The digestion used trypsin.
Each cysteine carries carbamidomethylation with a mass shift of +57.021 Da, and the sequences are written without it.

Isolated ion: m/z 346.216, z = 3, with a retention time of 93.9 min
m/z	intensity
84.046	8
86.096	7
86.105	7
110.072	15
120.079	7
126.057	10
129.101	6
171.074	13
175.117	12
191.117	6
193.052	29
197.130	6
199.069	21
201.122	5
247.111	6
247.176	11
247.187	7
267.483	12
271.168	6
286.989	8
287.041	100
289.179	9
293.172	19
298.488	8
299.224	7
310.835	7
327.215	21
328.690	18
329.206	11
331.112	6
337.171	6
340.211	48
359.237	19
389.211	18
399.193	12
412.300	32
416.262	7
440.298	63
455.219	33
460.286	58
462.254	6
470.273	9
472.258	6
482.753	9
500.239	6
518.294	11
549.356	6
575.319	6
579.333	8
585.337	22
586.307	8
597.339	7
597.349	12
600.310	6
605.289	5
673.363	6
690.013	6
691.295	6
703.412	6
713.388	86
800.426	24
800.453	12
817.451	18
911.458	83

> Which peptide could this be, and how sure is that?
- RAVLHTALR - firm, 99%

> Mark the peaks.
175.12 [y1]; 359.24 [y3]; 460.29 [y4]; 597.35 [y5]; 327.22 [b3]; 440.30 [b4]; 289.18 [b5 2+]; 579.33 [y5-H2O]; 299.22 [a3]; 412.30 [a4]; 340.21 [parent-H2O 3+]; 86.10 [immonium L/I]; 110.07 [immonium H]

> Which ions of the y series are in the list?
y1, y3, y4 and y5.